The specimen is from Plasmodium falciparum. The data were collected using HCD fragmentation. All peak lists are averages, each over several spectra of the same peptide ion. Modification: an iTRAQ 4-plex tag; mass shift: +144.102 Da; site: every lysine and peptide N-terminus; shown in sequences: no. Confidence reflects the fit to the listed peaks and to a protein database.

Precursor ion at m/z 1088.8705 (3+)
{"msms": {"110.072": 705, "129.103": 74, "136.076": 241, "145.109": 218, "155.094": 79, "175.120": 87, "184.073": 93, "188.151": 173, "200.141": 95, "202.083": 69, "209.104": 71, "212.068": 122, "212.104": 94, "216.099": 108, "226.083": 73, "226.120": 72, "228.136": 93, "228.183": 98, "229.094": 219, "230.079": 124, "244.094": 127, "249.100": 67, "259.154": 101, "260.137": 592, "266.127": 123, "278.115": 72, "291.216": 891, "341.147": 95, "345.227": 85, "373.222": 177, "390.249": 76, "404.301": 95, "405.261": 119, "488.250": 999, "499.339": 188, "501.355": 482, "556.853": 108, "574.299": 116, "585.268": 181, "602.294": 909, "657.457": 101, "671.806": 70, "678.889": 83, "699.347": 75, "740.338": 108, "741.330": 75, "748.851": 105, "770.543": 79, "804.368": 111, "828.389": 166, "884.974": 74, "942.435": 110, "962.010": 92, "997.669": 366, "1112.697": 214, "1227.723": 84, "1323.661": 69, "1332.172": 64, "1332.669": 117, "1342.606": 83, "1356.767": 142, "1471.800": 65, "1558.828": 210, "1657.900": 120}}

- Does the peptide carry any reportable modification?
  No reportable modification.

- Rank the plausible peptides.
  DLDNPENTNNAHQVSDEDDNLLRPIK
Estimated confidence: confident, 99%

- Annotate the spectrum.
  {"imm(H)": 110.072, "intact tag": 145.109, "internal QV-CO": 200.141, "internal DN-CO": 202.083, "internal AH": 209.104, "internal NP": 212.104, "internal NT": 216.099, "internal EN-H2O": 226.083, "internal QV": 228.136, "internal NN": 229.094, "internal DN": 230.079, "internal EN": 244.094, "b1": 260.137, "internal HQ": 266.127, "y1": 291.216, "internal NPE": 341.147, "a2": 345.227, "b2": 373.222, "y2": 404.301, "b3": 488.250, "y7^2": 499.339, "y3": 501.355, "y8^2": 556.853, "a4": 574.299, "b4-NH3": 585.268, "b4": 602.294, "y4": 657.457, "y10^2": 678.889, "b5": 699.347, "b12^2": 740.338, "y5": 770.543, "b13^2": 804.368, "b6": 828.389, "y14-NH3^2": 884.974, "b7": 942.435, "y15^2": 962.010, "y7": 997.669, "y8": 1112.697, "y9": 1227.723, "y22-NH3^2": 1323.661, "y22^2": 1332.172, "y22^2 M+1": 1332.669, "b11": 1342.606, "y10": 1356.767, "y11": 1471.800, "y12": 1558.828, "y13": 1657.900}

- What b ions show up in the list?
  b1, b2, b3, b4, b5, b6, b7, b11, b12 and b13.

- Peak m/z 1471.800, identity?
  m/z 1471.800 is assigned as y11, that is, the last 11 residues (DEDDNLLRPIK), charge 1+.